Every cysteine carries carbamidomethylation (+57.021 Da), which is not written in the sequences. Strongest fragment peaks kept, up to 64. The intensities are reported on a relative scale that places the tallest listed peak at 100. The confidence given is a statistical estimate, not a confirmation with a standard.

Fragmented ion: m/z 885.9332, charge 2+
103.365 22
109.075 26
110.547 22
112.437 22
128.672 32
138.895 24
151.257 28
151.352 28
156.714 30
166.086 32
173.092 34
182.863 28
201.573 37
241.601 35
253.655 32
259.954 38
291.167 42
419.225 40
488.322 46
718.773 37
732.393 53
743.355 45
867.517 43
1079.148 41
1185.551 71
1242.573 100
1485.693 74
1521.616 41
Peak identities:
mz,ion
291.167,y3
419.225,y4
732.393,y7
1185.551,y11
1242.573,y12
1485.693,y15
743.355,y15^2+
173.092,b2
Best candidate: ATIGSVGNSDHALEQSGK
Probability: 0.90
Chemical formula: C72H119N23O29 | Backbone bonds with an ion: 7 of 17 | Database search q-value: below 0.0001 | From protein: Large ribosomal subunit protein uL2 (rplB, A0A0S3UJG9) | Residues: 190-207

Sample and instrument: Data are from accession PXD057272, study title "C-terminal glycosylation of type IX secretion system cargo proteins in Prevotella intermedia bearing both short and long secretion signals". This one is from Prevotella intermedia ATCC 25611 = DSM 20706. Recorded for this sample: strain: ATCC 25611; medium: brain-heart infusion and tryptic soy broth with hemin, vitamin K and cysteine; time: 24 h growth. Proteolysis was carried out with trypsin. Source instrument: Orbitrap Fusion Lumos.